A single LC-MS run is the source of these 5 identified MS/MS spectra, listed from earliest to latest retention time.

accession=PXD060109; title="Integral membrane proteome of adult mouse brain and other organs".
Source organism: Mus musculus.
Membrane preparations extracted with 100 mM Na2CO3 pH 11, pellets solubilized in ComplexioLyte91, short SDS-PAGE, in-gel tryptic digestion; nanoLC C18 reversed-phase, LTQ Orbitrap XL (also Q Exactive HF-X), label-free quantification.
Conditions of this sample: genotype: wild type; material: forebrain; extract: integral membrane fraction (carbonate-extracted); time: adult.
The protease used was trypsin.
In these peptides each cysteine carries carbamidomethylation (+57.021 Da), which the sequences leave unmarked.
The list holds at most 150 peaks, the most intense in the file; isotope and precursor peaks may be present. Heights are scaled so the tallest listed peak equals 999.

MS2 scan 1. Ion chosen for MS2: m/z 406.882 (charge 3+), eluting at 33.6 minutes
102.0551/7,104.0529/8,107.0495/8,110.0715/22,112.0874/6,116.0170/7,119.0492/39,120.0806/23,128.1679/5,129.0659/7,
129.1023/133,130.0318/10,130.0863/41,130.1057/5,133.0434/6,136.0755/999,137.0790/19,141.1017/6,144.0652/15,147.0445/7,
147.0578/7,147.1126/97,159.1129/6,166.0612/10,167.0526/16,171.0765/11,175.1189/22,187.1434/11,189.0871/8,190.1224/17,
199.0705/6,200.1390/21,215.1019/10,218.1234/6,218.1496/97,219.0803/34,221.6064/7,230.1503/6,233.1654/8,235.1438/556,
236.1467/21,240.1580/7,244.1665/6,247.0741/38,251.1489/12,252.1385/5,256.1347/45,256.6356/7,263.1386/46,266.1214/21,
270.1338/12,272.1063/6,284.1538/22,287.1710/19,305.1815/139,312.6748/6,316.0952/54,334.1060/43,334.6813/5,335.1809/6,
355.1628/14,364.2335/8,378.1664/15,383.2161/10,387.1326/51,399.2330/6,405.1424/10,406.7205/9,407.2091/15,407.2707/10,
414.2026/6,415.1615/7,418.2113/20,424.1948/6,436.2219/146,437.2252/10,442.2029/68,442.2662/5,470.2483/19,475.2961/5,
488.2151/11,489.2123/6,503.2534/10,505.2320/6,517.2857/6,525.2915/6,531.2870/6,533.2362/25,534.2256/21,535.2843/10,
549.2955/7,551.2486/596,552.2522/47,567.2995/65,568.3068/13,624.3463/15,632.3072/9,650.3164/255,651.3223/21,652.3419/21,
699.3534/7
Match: (-17.03)-QSRSPLPSHAR (probable)
Mods: cyclisation to pyroglutamate on the N-terminus | Monoisotopic mass: 1217.6265 Da | Cleavages seen: 7 of 10 | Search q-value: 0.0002 | Order taken from the database: Q1-S2, R3-S4, H9-A10
Peak labels: immonium H at 110.07, immonium R-NH3 at 112.09, a2 at 171.08, y1 at 175.12, b2 at 199.07, b4 2+ at 221.61, b5 2+ at 270.13, y5 2+ at 284.15, y3 at 383.22, b4-H2O at 424.19, b4 at 442.20, y4 at 470.25, y5-H2O at 549.30, y5 at 567.30, y5 iso1 at 568.31, a6 at 624.35, b6 at 652.34
Apparently also in the isolation window: YVDMSAK [z=2] - y1 at 147.11, y2 at 218.15, b2 at 263.14, y3 at 305.18, b3 at 378.17, y4 at 436.22, y5 at 551.25, y6 at 650.32

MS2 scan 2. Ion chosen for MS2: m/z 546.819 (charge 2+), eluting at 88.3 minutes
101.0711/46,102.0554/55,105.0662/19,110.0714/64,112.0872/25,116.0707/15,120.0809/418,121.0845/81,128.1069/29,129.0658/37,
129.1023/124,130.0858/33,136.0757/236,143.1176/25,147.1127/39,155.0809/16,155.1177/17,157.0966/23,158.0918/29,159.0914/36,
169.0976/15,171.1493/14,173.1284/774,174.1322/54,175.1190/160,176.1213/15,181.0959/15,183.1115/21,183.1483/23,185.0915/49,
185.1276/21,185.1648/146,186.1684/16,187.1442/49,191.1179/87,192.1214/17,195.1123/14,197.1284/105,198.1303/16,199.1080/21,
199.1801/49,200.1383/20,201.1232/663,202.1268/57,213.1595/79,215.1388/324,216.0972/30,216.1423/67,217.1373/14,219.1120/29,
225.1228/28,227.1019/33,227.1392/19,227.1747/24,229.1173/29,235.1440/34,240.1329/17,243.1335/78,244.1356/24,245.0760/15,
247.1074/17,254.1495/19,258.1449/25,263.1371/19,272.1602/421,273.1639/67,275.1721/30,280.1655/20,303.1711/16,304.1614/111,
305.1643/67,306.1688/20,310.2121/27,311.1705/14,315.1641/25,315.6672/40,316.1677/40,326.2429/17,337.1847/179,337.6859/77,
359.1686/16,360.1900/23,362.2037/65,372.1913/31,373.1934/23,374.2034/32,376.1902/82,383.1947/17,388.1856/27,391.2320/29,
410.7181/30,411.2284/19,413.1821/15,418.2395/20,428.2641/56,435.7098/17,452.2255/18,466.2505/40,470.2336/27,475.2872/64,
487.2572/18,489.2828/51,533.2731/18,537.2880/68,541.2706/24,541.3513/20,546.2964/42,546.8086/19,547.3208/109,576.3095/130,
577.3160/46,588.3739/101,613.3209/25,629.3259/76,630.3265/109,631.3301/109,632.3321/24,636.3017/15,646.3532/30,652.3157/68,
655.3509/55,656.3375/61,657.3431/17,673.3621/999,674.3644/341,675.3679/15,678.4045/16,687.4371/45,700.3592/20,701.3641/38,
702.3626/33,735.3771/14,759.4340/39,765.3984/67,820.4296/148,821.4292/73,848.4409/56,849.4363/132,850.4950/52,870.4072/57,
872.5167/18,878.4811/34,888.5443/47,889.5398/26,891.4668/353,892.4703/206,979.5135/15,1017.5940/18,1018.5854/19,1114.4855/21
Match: ELYVILSQK (probable)
Mods: none | Monoisotopic mass: 1091.6227 Da | Cleavages seen: 7 of 8 | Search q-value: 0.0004 | Order taken from the database: E1-L2
Peak labels: immonium Q at 101.07, a1 at 102.06, y1-H2O at 129.10, y1-NH3 at 130.09, immonium Y at 136.08, y1 at 147.11, a2 at 215.14, a2 iso1 at 216.14, b2-H2O at 225.12, b2 at 243.13, b2 iso1 at 244.14, y2-NH3 at 258.14, y2 at 275.17, y3 at 362.20, b3-H2O at 388.19, y4 at 475.29, b4-H2O at 487.26, y5 at 588.37, y6 at 687.44, y7 at 850.50
Apparently also in the isolation window: RDPTANEDPEWILVEKDR [z=4] - y1 at 175.12, y3 at 418.24, b4 at 470.23, b5 at 541.27, y5 at 646.35, y6 at 759.43, y7 at 872.52

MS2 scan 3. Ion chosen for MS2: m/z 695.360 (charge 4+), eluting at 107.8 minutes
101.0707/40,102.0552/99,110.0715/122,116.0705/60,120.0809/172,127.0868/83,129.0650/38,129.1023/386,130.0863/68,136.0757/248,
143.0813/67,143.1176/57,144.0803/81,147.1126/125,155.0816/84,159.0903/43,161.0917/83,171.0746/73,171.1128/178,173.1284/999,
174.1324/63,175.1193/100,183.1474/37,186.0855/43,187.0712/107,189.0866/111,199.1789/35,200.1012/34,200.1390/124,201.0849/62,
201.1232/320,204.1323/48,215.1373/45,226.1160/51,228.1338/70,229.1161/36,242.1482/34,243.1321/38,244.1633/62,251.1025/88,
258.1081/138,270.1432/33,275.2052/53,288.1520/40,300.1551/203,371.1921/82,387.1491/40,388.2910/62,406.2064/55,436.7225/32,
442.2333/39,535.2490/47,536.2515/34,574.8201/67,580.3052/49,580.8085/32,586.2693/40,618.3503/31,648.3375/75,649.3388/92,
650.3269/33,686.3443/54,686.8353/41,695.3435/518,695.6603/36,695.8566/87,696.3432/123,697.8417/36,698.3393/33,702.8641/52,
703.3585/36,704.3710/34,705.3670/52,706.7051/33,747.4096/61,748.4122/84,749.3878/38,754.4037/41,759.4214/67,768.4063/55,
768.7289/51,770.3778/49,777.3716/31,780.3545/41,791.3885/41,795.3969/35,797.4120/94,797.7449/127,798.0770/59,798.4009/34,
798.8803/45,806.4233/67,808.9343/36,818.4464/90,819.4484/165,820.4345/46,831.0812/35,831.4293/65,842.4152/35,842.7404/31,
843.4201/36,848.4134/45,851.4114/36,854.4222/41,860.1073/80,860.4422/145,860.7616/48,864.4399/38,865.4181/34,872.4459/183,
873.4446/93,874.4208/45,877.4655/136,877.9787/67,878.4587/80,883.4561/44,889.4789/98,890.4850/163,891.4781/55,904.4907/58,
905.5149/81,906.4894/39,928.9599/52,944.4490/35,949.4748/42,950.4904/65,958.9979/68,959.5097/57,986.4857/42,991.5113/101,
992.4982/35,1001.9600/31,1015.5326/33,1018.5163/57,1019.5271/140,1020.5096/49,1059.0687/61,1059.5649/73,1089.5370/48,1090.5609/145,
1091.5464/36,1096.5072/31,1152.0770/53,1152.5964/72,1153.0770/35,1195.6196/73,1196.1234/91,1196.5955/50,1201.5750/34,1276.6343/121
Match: SLSTSGESLYHVLGLDKNATSDDIKK (confident)
Mods: none | Monoisotopic mass: 2777.4083 Da | Cleavages seen: 19 of 25 | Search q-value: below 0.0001 | Order taken from the database: S1-L2, Y10-H11, G14-K17
Peak labels: immonium E at 102.06, immonium H at 110.07, y1-H2O at 129.10, y1-NH3 at 130.09, immonium Y at 136.08, y1 at 147.11, a2 at 173.13, a2 iso1 at 174.13, b2 at 201.12, b3-H2O at 270.14, y2 at 275.21, b3 at 288.15, b4-H2O at 371.19, y3 at 388.29, y5 at 618.35, y13 2+ at 702.86, y6 at 705.37, y20 3+ at 749.39, y14 2+ at 759.42, y21 3+ at 768.41, y22 3+ at 797.41, y22 3+ iso1 at 797.74, y22 3+ iso2 at 798.08, y7 at 806.42, y15 2+ at 808.93, y23 3+ at 831.08, y24 3+ at 860.11, y8-NH3 at 860.44, y8 at 877.47, y17-NH3 2+ at 950.49, y17 2+ at 959.00, y9 at 991.51, y18 2+ at 1015.53, y19 2+ at 1059.07, y19 2+ iso1 at 1059.56, y21 2+ at 1152.08, y22 2+ at 1195.62, y22 2+ iso1 at 1196.12

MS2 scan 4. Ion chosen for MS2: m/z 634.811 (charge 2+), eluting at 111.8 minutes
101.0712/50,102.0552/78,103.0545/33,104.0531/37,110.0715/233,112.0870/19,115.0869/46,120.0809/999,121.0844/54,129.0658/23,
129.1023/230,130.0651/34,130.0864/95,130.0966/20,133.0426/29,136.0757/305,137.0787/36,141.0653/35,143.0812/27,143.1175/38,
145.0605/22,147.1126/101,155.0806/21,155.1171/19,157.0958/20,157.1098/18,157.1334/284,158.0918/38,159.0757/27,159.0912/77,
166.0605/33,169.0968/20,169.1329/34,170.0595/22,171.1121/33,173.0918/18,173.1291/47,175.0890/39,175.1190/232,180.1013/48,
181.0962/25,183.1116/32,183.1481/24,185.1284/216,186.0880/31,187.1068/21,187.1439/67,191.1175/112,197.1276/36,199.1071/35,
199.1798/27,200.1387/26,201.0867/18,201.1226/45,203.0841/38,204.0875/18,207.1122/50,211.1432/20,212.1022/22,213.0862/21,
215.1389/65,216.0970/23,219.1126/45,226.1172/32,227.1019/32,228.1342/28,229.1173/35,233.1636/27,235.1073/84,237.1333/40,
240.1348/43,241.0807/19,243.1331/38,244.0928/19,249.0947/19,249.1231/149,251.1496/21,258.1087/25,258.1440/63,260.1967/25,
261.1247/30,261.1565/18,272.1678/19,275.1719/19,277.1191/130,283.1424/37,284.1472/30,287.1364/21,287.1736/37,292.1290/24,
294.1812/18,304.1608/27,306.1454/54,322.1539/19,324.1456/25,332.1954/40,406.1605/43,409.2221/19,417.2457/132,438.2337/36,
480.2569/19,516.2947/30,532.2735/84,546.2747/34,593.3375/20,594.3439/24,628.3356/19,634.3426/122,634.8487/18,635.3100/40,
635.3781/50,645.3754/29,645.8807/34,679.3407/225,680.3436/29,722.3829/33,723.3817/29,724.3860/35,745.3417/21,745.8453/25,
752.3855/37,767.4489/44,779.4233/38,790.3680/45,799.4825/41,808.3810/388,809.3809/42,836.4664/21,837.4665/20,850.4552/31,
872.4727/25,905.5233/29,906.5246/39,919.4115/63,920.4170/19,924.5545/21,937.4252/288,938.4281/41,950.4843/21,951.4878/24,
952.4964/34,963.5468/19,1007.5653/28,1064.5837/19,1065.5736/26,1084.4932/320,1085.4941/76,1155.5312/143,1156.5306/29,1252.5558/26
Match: LAFEEFDLER (confident)
Mods: none | Monoisotopic mass: 1267.6085 Da | Cleavages seen: 9 of 9 | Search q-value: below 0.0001 | Order taken from the database: none
Peak labels: immonium E at 102.06, immonium R-NH3 at 112.09, immonium F at 120.08, immonium F iso1 at 121.08, y1-H2O at 157.11, a2 at 157.13, y1-NH3 at 158.09, y1 at 175.12, b2 at 185.13, int(AF-CO) at 191.12, int(DL-CO) at 201.12, int(LE-CO) at 215.14, int(AF) at 219.11, int(DL) at 229.12, int(LE) at 243.13, int(FE-CO) at 249.12, int(FE) at 277.12, y2-NH3 at 287.14, y2 at 304.16, b3 at 332.20, int(FEE) at 406.16, y3 at 417.25, y4 at 532.27, y5 at 679.34, y5 iso1 at 680.34, y6-H2O at 790.37, y6 at 808.38, y6 iso1 at 809.38, y7-H2O at 919.41, y7-H2O iso1 at 920.42, y7 at 937.43, y7 iso1 at 938.43, y8 at 1084.49, y8 iso1 at 1085.49, y9 at 1155.53, y9 iso1 at 1156.53
Apparently also in the isolation window: MALDIEIAAYR [z=2] - b2 at 203.08, y3 at 409.22, y4 at 480.26, y5 at 593.34, y6 at 722.38

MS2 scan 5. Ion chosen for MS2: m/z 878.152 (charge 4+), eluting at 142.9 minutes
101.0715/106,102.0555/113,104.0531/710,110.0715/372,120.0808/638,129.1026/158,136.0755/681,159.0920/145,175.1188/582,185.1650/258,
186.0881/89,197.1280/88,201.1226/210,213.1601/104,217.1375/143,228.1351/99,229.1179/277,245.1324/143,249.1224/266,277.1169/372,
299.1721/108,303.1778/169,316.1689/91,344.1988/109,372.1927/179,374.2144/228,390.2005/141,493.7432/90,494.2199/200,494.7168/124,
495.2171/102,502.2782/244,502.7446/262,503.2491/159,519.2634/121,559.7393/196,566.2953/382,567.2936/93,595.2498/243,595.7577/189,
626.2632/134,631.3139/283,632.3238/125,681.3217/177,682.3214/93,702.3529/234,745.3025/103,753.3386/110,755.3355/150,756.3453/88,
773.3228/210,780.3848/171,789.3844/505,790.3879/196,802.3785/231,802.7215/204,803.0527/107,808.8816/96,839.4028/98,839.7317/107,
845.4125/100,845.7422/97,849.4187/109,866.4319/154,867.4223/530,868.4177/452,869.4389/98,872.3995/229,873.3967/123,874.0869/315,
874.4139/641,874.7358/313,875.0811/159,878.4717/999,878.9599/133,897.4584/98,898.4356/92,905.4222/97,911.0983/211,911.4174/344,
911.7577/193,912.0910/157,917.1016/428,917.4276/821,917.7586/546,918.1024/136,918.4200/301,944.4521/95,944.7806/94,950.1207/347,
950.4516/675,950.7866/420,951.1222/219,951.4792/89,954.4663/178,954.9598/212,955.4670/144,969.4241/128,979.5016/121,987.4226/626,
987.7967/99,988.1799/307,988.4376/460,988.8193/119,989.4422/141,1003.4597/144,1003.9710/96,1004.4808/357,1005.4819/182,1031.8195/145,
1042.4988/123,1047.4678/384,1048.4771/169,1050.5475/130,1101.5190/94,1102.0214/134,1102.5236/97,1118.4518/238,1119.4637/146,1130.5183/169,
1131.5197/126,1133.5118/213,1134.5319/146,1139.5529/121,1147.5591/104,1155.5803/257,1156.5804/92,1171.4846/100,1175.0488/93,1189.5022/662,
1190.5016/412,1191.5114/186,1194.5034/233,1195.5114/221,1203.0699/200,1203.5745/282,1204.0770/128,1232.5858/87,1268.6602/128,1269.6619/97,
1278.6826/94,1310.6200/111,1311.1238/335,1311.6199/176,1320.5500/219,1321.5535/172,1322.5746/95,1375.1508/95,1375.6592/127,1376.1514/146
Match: EFIFSELLANLYSCGDQNTLM(+15.99)EESAEQAQR (confident)
Mods: oxidation on M21 | Monoisotopic mass: 3508.5763 Da | Cleavages seen: 15 of 29 | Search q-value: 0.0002 | Order taken from the database: E1-F2, F4-E6, N10-L20
Peak labels: immonium Q at 101.07, a1 at 102.06, immonium M at 104.05, immonium F at 120.08, immonium Y at 136.08, y1 at 175.12, a2 at 249.12, b2 at 277.12, int(LAN) at 299.17, y2 at 303.18, b3-H2O at 372.19, y3 at 374.21, b3 at 390.20, y4 at 502.28, b4-H2O at 519.26, y5 at 631.31, y6 at 702.35, b6 at 753.34, y7 at 789.38, y7 iso1 at 790.39, b7 at 866.43, b8 at 979.50, y9 at 1047.47, y9 iso1 at 1048.48, b9 at 1050.55, b10-NH3 at 1147.56, y10 at 1194.50, y10 iso1 at 1195.51, y23 2+ at 1322.57